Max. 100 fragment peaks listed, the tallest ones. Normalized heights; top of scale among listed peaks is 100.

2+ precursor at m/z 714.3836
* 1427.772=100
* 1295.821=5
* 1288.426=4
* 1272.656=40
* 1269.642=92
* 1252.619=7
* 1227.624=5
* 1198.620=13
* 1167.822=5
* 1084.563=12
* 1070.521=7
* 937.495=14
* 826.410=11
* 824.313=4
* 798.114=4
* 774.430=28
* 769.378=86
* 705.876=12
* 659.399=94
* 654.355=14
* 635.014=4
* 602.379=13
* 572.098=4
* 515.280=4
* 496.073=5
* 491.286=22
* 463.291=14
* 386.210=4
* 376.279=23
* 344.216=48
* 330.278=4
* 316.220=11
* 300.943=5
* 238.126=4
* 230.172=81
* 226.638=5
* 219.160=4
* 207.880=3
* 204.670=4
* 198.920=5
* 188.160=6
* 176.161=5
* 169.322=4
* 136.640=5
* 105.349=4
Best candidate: (+229.16)-NFYDGPEK(+229.16)
Estimated confidence: secure, 99%
Modifications: a TMT 6/10/11-plex tag on the N-terminus and a TMT 6/10/11-plex tag on K8
Elemental formula: C60[13C]8H100N12[15N]2O19
Theoretical neutral mass: 1426.7498 Da
Precursor mass error: +2.0 ppm
Explained intensity: 69%
Bond coverage: 6 of 7
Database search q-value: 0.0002
From protein: NADH dehydrogenase [ubiquinone] 1 beta subcomplex subunit 5, mitochondrial (Ndufb5, Q9CQH3)
Organism: Mus musculus
Explained peaks:
ion	m/z
tag ion	230.172
a1	316.220
b1	344.216
y1	376.279
a2	463.291
b2	491.286
y3	602.379
b3	654.355
y4	659.399
precursor-NH3++	705.876
b4	769.378
y5	774.430
b5	826.410
y6	937.495
y7	1084.563
precursor	1427.772

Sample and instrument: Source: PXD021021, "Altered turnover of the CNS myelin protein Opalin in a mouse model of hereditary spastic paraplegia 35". Species of origin: Mus musculus. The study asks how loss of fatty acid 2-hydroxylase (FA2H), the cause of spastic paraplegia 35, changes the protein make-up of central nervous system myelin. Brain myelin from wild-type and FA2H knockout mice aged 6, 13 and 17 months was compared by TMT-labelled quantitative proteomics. Sample details: material: brain myelin; mixed conditions: wild type and FA2H knockout at 6, 13 and 17 months. The proteins were cleaved with trypsin. Instrument used: LTQ Orbitrap Velos. Peaks come from MaxQuant's processed lists, in which most multiply charged fragments are given as 1+.